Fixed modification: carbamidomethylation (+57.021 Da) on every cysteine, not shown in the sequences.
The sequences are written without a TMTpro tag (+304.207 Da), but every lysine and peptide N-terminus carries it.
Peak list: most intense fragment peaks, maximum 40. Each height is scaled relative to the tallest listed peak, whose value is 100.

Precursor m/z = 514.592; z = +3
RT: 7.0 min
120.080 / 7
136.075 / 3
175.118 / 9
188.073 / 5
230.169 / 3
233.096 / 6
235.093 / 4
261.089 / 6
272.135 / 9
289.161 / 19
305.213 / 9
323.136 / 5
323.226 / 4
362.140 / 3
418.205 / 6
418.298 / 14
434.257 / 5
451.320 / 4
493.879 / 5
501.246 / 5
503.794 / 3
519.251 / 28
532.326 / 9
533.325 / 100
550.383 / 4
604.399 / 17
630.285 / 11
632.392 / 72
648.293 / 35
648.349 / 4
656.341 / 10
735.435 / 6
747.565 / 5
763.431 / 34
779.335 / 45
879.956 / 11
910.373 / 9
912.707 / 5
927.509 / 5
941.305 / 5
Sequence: LDVMMETENR
Probability: 99%
Formula: C57[13C]7H109N15[15N]2O22S2
Monoisotopic mass: 1540.7550 Da
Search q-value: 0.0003
Protein match: Lysosomal alpha-glucosidase (GAA, P10253)
Protein positions: 169-178
Order taken from the database: none
Peak assignments: 175.118: y1+ | 233.096: int(ME-CO) | 261.089: int(ME) | 272.135: y2-NH3+ | 289.161: y2+ | 305.213: tag ion | 362.140: int(MET) | 418.205: y3+ | 418.298: b1+ | 519.251: y4+ | 533.325: b2+ | 604.399: a3+ | 630.285: y5-H2O+ | 632.392: b3+ | 648.293: y5+ | 735.435: a4+ | 763.431: b4+ | 779.335: y6+ | 910.373: y7+

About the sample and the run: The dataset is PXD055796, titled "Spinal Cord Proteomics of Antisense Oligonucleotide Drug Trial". Sample from Homo sapiens. Sample conditions: run type: fraction series; material: spinal cord tissue; extract: high-pH reversed-phase peptide fraction; fraction: 62. Enzymatic digestion was performed using trypsin. Note that the data were acquired on Orbitrap Astral with HCD fragmentation.